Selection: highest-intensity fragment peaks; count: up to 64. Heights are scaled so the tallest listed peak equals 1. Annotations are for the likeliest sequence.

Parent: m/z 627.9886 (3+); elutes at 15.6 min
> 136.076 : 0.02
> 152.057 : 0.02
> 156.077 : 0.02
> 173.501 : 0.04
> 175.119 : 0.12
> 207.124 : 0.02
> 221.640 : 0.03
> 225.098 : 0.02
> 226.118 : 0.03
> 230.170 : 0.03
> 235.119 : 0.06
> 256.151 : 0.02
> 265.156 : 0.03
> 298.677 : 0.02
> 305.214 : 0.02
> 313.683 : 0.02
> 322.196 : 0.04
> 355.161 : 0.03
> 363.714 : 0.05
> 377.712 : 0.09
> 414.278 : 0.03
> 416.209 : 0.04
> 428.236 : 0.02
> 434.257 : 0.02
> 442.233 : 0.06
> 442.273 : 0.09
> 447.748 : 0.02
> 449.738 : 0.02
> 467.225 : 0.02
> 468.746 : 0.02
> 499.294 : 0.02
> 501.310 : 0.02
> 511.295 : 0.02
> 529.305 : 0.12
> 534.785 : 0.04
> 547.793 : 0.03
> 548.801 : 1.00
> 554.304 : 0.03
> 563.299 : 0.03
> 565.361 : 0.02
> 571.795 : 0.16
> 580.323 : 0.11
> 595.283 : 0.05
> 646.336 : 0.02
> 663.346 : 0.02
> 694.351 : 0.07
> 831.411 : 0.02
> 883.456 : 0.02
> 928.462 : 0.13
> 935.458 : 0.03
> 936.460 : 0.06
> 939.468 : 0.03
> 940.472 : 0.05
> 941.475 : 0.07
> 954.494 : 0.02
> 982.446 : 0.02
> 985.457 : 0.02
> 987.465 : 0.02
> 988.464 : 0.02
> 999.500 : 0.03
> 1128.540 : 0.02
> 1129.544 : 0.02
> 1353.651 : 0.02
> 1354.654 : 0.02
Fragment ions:
136.076	imm. Y
175.119	y1
221.640	b1++
256.151	b2-H2O++
265.156	b2++
305.214	whole tag
313.683	b3++
355.161	internal PQE
377.712	b4++
414.278	a1
416.209	y6++
442.233	b5++
442.273	b1
467.225	y3
468.746	b6-H2O++
501.310	a2
511.295	b2-H2O
529.305	b2
595.283	y4
694.351	y5
831.411	y6
883.456	b5
928.462	y7
941.475	precursor++
954.494	b6
999.500	y8
1128.540	y9
1129.544	y9 isotope
1353.651	y11
1354.654	y11 isotope
Peptide: [TMTpro]-HSPQEAPHVQYER, 99%
Calculated monoisotopic mass: 1880.9454 Da
Explained intensity: 37%
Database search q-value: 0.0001
Source protein: Ciliary neurotrophic factor receptor subunit alpha (Cntfr, Q08406)
Residues: 25-37
Protein's organism: Rattus norvegicus

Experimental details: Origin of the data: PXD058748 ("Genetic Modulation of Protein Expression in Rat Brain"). Sample species: Rattus norvegicus. Experimental condition: material: whole brain. The peptides result from digestion with trypsin. MS2 spectra: HCD, acquired on Orbitrap Fusion.